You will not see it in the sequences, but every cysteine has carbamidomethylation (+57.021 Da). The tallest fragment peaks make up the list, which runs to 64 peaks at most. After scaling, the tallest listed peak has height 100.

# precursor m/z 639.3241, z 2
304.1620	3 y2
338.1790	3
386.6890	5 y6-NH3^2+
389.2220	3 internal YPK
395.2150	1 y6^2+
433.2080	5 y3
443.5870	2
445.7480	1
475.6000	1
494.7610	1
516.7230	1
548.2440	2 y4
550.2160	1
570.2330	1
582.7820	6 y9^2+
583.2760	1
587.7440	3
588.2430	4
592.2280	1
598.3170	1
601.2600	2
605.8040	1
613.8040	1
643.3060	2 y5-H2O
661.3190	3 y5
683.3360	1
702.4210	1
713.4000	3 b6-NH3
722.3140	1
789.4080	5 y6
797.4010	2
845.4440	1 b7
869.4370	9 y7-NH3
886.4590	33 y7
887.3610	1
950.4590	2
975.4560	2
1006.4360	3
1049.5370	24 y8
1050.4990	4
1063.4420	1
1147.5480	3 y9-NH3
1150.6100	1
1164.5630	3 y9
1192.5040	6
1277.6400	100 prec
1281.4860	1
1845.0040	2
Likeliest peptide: IDYPKIDEER (high, 99%)
PTMs: none; Formula: C56H88N14O20; Monoisotopic mass: 1276.6299 Da; Intensity explained: 79%; Backbone bonds with an ion: 8 of 9; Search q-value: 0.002; Observed mass: 1276.634 Da; Cleavage: one end was not made by the enzyme

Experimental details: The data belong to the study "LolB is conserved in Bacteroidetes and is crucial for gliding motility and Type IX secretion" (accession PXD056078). The sample is from Flavobacterium johnsoniae. Cleaved with trypsin. Instrument used: timsTOF Pro.